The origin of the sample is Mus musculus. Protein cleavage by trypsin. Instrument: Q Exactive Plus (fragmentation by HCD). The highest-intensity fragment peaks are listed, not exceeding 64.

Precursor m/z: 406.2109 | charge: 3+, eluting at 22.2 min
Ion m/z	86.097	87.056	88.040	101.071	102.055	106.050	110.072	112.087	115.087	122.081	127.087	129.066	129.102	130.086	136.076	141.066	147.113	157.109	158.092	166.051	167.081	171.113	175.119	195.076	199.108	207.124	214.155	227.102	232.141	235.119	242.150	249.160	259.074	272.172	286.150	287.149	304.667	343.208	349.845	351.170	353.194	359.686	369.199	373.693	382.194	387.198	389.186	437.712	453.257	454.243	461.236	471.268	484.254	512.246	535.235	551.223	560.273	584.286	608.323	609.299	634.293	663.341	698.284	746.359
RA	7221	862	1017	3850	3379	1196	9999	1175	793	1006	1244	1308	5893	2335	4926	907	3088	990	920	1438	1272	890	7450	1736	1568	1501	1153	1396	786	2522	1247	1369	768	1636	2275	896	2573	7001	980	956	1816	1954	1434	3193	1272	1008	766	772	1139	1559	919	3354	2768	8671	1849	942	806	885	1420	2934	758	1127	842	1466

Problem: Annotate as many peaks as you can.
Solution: y1 (175.119), y3 (343.208), y4 (471.268), y5 (608.323), y5²⁺ (304.667), y6²⁺ (353.194), b2 (286.150), b4 (512.246), b5 (609.299), b6 (746.359), b7²⁺ (437.712), y1-H2O (157.109), y1-NH3 (158.092), y4-H2O (453.257), y4-NH3 (454.243), a4 (484.254), imm. Q (101.071), imm. E (102.055), imm. H (110.072), imm. R-NH3 (112.087)

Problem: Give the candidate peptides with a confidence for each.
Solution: REPEPHQPAR
ID confidence: very strong
Other possibilities: none